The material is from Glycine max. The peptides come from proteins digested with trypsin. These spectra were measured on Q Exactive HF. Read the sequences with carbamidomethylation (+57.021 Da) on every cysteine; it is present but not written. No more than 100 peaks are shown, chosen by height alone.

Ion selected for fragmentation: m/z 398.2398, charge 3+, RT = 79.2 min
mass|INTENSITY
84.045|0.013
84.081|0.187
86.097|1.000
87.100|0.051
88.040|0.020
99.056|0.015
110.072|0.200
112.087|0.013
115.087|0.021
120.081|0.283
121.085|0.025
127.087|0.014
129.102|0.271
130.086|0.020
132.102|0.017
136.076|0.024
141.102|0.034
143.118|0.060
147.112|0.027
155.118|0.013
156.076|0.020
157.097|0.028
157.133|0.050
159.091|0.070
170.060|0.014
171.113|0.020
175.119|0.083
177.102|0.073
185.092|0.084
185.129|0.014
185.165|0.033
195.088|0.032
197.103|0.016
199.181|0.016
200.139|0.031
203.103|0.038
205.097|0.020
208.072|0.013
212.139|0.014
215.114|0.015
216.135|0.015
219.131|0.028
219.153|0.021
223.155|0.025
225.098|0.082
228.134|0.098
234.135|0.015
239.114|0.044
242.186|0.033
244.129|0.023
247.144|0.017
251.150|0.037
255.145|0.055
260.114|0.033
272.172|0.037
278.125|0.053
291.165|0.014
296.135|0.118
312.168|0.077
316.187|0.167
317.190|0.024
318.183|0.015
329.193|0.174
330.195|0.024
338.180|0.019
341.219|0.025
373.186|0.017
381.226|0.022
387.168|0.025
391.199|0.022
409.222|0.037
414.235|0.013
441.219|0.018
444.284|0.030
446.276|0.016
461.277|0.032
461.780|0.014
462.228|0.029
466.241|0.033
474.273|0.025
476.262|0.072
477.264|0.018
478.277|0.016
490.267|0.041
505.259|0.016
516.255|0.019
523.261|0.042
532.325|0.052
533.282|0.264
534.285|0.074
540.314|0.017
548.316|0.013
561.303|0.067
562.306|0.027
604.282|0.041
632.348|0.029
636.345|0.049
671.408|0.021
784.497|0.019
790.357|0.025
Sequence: IASHLNLKPSI - confident
Precursor error: +0.0 ppm
Intensity explained: 40%
Precursor neutral mass: 1191.698 Da
Order taken from the database: none
Assignments:
84.081	imm(K-NH3)
86.097	imm(L/I)
87.100	imm(L/I) M+1
110.072	imm(H)
132.102	y1
157.133	a2
185.129	b2
219.131	y2
278.125	internal ASH-H2O
296.135	internal ASH
316.187	y3
317.190	y3 M+1
338.180	internal SHL
341.219	internal LNL
381.226	a4
409.222	b4
444.284	y4
461.277	y8++
461.780	y8++ M+1
478.277	internal HLNL
540.314	y10++
636.345	b6
671.408	y6
784.497	y7
Likely co-fragmented peptide: DKFVAVGFGPR [z=3] - y1 175.119, b2 244.129, y2 272.172, y3 329.193, b3 391.199, y4 476.262, b4 490.267, y5 533.282, b5 561.303, y6 632.348